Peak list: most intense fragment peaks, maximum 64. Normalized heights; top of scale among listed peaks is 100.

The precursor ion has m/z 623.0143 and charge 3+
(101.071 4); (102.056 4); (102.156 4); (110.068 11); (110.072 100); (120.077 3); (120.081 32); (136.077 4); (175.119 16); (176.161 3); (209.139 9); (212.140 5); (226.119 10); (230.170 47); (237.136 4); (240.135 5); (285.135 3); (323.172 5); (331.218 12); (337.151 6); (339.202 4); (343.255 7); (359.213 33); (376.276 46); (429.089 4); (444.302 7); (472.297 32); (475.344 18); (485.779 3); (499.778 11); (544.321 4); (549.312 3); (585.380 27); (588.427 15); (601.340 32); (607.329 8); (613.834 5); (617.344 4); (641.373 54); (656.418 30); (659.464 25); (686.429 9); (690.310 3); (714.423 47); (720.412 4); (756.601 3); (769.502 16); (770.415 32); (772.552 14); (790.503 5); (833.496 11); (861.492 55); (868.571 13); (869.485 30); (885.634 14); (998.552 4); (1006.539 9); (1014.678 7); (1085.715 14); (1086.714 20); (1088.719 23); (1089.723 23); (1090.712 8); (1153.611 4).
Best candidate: [+229.1629]-IEELFHVEPQLQR, probability 99%
Mods: a TMT 6/10/11-plex tag on the N-terminus | Chemical formula: C82[13C]4H136N21[15N]O24 | Monoisotopic mass: 1866.0202 Da | Mass error: +0.4 ppm | Bond coverage: 10 of 12 | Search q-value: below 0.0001 | Organism: Rattus norvegicus | Measured neutral mass: 1866.021 Da | Order not shown by the fragments: Q10-Q12
Fragment matches: 101.071 is imm. Q | 102.056 is imm. E | 110.072 is imm. H | 120.081 is imm. F | 175.119 is y1 | 209.139 is int(HV-28) | 226.119 is int(PQ) | 230.170 is cleaved tag | 237.136 is int(HV) | 285.135 is int(FH) | 339.202 is int(PQL) | 343.255 is b1 | 444.302 is a2 | 472.297 is b2 | 499.778 is b6(2+) | 544.321 is y4 | 549.312 is b7(2+) | 601.340 is b3 | 613.834 is b8(2+) | 617.344 is p-17(3+) | 641.373 is y5 | 686.429 is a4 | 714.423 is b4 | 770.415 is y6 | 833.496 is a5 | 861.492 is b5 | 869.485 is y7 | 998.552 is b6 | 1006.539 is y8 | 1153.611 is y9

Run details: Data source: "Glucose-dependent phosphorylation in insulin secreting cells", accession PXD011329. The material is from Rattus norvegicus. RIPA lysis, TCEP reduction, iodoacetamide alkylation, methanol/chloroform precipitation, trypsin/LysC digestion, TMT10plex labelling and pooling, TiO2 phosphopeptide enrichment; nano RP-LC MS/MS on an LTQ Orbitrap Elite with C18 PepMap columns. Sample conditions: strain: INS-1E; material: cell lysate; medium: Krebs-Ringer bicarbonate HEPES buffer; multiplexed conditions: high glucose 16.7 mM and low glucose 2.5 mM at 5, 30 and 60 min. Digestion protease: trypsin. The instrument in this experiment was LTQ Orbitrap Elite.